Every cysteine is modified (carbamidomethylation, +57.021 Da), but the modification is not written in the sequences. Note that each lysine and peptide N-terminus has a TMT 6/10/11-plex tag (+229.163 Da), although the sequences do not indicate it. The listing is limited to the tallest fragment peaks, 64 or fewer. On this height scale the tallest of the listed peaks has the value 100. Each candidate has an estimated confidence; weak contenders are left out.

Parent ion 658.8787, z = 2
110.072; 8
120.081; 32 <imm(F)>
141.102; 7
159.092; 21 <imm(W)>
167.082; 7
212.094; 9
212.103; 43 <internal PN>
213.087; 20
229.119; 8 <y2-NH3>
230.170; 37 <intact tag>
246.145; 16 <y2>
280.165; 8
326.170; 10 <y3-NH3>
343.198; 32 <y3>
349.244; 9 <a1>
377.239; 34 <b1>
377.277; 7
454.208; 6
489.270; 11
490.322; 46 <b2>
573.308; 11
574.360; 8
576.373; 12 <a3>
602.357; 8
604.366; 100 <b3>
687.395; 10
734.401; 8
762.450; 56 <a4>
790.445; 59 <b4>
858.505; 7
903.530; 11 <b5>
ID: FLNWIAPNL (99%)
Modified residues: only the fixed ones | Formula: C62[13C]4H98N13[15N]O14 | Precursor error: -4.8 ppm | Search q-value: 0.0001 | Organism: Danio rerio | Order not fixed by the main ion series: N8-L9

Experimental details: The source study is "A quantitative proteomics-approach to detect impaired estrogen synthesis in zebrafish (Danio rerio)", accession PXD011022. The sample analysed here came from Danio rerio. Recorded for this sample: material: liver; time: 21 days exposure. Protease for the digest: trypsin. Acquired on Q Exactive.